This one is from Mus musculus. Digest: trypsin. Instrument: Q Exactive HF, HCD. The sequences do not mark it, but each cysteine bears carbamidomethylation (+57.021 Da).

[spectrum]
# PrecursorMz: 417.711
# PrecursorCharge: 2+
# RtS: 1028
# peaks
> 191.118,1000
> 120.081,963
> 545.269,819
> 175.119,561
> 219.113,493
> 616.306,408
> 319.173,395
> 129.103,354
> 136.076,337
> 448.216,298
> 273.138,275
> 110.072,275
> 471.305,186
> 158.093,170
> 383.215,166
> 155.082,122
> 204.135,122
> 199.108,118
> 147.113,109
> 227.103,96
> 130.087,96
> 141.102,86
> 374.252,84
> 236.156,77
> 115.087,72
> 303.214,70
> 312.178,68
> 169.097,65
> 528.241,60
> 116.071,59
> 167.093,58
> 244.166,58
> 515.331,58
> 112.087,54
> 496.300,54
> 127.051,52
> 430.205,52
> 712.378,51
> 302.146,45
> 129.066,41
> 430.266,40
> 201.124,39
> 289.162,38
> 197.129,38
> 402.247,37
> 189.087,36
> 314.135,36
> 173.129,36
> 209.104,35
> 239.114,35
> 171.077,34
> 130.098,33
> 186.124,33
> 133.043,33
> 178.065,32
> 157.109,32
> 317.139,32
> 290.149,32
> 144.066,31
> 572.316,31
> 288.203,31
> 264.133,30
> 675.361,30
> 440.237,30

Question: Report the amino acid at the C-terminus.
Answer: Arginine, symbol R.

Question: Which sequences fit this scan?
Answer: AFAPESGR
Confidence in the match: secure, 99%

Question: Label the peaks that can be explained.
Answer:
- 112.087: immonium R-17
- 120.081: immonium F
- 141.102: int(AP-28)
- 157.109: y1-18
- 158.093: y1-17
- 169.097: int(AP)
- 175.119: y1
- 191.118: a2
- 199.108: int(PE-28)
- 219.113: b2
- 227.103: int(PE)
- 264.133: y5-18^2
- 273.138: y5^2
- 290.149: b3
- 302.146: y3-17
- 314.135: int(PES)
- 319.173: y3
- 430.205: y4-18
- 448.216: y4
- 528.241: y5-17
- 545.269: y5
- 616.306: y6

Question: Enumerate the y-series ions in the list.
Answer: y1, y3, y4, y5 and y6.

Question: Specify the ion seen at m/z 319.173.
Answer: Assignment for m/z 319.173: y3, i.e. the last 3 residues (SGR), charge 1+.